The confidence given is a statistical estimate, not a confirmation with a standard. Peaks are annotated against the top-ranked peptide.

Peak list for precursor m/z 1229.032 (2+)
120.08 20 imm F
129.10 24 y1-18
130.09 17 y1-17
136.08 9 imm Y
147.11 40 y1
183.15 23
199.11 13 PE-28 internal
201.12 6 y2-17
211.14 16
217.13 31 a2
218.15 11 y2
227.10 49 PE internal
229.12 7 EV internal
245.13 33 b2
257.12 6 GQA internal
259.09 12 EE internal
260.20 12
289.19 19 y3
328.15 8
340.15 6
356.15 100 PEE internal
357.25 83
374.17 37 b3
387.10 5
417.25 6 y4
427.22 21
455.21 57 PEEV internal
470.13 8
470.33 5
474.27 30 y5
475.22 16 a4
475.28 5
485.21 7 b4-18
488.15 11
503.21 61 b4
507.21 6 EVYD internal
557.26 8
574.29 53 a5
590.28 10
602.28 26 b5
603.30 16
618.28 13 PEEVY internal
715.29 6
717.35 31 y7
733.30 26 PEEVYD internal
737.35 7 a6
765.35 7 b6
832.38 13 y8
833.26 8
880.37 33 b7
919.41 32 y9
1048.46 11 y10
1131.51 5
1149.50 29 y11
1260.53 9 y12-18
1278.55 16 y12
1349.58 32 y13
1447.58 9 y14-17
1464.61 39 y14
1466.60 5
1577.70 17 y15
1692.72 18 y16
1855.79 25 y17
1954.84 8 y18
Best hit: FPEEVYDIDAETESDNEGQAAK, probability 0.99
PTMs: none; Molecular formula: C104H153N25O44; Theoretical neutral mass: 2456.0503 Da; Matched intensity: 80%; Observed mass: 2456.049 Da; Residues whose order the peaks leave open: F1-P2, N16-E17

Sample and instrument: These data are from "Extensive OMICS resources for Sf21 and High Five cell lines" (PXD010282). Species listed for the study: Spodoptera frugiperda and Trichoplusia ni. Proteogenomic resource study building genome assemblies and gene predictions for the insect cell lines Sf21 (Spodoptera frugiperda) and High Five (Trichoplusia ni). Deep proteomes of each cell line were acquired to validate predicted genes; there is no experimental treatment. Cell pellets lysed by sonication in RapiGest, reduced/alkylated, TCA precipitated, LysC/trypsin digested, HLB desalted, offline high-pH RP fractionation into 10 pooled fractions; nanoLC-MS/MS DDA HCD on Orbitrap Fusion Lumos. Recorded for this sample: strain: Sf21; material: cells; extract: tryptic peptides, high pH reversed-phase prefractionated; method: MaxQuant Andromeda peak list, HCD FTMS. enzyme=trypsin. Peaks come from MaxQuant's processed lists, in which most multiply charged fragments are given as 1+.